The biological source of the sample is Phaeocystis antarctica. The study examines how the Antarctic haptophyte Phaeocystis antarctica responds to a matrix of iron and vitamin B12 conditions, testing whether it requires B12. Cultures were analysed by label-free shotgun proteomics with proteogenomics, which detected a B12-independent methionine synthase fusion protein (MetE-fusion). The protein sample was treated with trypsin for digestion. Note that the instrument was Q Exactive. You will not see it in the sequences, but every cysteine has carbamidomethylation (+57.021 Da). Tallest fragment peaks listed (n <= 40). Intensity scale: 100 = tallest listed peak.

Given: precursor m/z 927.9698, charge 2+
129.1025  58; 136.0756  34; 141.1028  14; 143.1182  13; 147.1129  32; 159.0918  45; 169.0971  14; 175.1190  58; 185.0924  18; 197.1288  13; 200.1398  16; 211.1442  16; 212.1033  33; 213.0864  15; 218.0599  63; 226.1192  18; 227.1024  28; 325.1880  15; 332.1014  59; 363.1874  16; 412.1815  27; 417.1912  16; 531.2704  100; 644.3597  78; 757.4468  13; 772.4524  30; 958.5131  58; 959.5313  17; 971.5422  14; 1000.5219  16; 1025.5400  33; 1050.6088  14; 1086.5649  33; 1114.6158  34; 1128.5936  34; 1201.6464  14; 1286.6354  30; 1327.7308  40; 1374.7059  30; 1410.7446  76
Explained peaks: y1 147.1129, y3 363.1874, y6 644.3597, y7 757.4468, y9 971.5422, y10 1086.5649, y13 1410.7446, b2 218.0599, b3 332.1014, y1-H2O 129.1025, internal NLP 325.1880
Sequences that fit:
1. GCNLPNIDVDLPALSEK, almost certain, 99%
PTMs: only the fixed ones | Formula: C79H131N21O28S | Monoisotopic mass: 1853.9193 Da | Bond coverage: 9 of 16 | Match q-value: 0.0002 | Protein's organism: Phaeocystis antarctica | Neutral mass: 1853.925 Da